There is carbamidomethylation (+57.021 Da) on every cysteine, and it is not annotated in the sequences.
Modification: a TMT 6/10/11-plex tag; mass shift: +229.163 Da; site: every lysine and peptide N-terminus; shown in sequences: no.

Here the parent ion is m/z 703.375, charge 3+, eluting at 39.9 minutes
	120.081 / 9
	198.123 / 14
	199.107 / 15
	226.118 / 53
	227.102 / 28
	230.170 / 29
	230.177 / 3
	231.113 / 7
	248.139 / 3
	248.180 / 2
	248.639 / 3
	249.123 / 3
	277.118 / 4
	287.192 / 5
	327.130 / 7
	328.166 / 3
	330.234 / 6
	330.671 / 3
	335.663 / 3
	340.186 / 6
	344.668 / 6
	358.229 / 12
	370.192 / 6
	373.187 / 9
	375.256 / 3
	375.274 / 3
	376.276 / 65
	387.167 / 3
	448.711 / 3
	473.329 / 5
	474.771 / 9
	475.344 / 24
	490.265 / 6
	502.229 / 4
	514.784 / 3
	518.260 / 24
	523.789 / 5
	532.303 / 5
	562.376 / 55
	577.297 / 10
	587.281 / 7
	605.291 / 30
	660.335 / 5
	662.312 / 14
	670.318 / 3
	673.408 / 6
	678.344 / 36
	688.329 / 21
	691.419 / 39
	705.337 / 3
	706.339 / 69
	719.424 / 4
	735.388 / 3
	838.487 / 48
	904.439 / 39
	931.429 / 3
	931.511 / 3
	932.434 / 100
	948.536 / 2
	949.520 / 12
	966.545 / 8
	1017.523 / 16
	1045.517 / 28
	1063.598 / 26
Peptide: GACSTPELPQFESVK
Reliability: confident
Modified residues: only the fixed ones
Chemical formula: C87[13C]8H152N20[15N]2O29S
Monoisotopic mass: 2107.1025 Da
Explained intensity: 90%
Bond coverage: 13 of 14
Source protein: Band 4.1-like protein 1 (Epb41l1, Q9WTP0)
Position in protein: 681-695
Species: Rattus norvegicus
Observed mass: 2107.103 Da
Residues whose order the peaks leave open: P6-E7
Marked peaks: F immonium 120.081, internal PQ-CO 198.123, internal TP 199.107, internal PQ 226.118, internal PE 227.102, cleaved tag 230.170, internal FE-CO 249.123, internal FE 277.118, b1 287.192, a2 330.234, internal PEL 340.186, b2 358.229, internal PQF 373.187, y1 376.276, y6-H2O++ 474.771, y2 475.344, a3 490.265, internal PQFE 502.229, b3 518.260, y7-NH3++ 523.789, y7++ 532.303, y3 562.376, a4 577.297, b4-H2O 587.281, b4 605.291, y4-H2O 673.408, a5 678.344, b5-H2O 688.329, y4 691.419, b5 706.339, y5 838.487, a7 904.439, b7 932.434, y6-H2O 948.536, y6-NH3 949.520, y6 966.545, a8 1017.523, b8 1045.517, y7 1063.598

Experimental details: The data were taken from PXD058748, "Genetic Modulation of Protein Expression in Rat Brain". The sample was sourced from Rattus norvegicus. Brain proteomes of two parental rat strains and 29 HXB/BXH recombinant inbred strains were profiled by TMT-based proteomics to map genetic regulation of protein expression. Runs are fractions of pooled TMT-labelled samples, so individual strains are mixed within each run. Recorded for this sample: material: whole brain. The enzyme used for digestion was trypsin. Peptides were fragmented with HCD and the spectra were recorded on Orbitrap Fusion.